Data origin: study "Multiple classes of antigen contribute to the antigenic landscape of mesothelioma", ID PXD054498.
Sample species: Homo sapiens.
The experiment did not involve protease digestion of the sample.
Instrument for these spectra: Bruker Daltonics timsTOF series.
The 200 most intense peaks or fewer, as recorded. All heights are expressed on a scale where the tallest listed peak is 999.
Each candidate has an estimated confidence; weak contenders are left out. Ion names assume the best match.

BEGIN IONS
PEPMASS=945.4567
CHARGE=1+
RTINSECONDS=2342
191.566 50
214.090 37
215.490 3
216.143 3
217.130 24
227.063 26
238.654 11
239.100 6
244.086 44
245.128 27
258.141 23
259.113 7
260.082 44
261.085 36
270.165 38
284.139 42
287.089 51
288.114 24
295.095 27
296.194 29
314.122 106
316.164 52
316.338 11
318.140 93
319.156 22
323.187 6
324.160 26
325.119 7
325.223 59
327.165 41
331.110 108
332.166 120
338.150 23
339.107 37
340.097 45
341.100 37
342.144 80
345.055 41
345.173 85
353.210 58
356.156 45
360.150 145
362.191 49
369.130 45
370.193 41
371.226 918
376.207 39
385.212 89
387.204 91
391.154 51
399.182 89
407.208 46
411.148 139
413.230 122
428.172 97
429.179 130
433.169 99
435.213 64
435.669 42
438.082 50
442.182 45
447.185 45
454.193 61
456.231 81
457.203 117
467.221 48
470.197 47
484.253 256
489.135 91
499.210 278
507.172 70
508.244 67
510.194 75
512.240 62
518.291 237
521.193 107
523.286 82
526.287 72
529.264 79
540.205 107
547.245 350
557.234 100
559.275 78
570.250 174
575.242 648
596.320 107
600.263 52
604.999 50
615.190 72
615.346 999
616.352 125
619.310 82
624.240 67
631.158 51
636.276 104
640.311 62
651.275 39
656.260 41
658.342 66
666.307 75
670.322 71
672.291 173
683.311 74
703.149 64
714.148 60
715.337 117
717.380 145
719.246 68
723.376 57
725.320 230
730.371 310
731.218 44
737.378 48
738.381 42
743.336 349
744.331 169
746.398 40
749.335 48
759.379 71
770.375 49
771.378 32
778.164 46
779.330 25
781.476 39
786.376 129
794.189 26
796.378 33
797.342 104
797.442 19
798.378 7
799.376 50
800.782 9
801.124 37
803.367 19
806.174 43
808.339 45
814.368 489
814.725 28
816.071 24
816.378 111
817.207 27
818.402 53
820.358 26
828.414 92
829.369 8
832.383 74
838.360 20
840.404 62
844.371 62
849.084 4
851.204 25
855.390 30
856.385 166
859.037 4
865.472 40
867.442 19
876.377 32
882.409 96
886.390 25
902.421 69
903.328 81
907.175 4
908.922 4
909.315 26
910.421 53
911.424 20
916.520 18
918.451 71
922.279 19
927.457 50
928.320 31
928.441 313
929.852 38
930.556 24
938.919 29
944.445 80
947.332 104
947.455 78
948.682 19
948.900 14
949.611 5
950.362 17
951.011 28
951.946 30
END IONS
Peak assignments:
m/z 371.226: y4
m/z 518.291: y5 +F
m/z 615.346: y6 +P
m/z 730.371: y7 +D
m/z 428.172: b4
m/z 575.242: b5 +F
m/z 672.291: b6 +P
m/z 743.336: b7 +A
m/z 814.368: b8 +A
m/z 353.210: y4-18
m/z 411.148: b4-17
m/z 557.234: b5-18
m/z 725.320: b7-18
m/z 797.342: b8-17
m/z 547.245: a5
m/z 715.337: a7
m/z 786.376: a8
m/z 927.457: prec-18
m/z 928.441: prec-17
m/z 217.130: int(PF-28)
m/z 244.086: int(QD)
m/z 245.128: int(PF)
m/z 316.164: int(FPA)
m/z 360.150: int(DPF)
m/z 387.204: int(FPAA)
m/z 457.203: int(DPFP)
m/z 484.253: int(PFPAA)
m/z 616.352: y6 isotope
m/z 744.331: b7 isotope
ID: SQDPFPAAI, probability 99%
Modified residues: none | Calculated monoisotopic mass: 944.4603 Da | Precursor error: -11.6 ppm | Intensity explained: 46% | Bonds covered: 7 of 8 | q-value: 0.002 | From protein: Lymphokine-activated killer T-cell-originated protein kinase (PBK, Q96KB5) | Residues: 134-142 | Organism: Homo sapiens | Stretches of unproven order: S1-Q2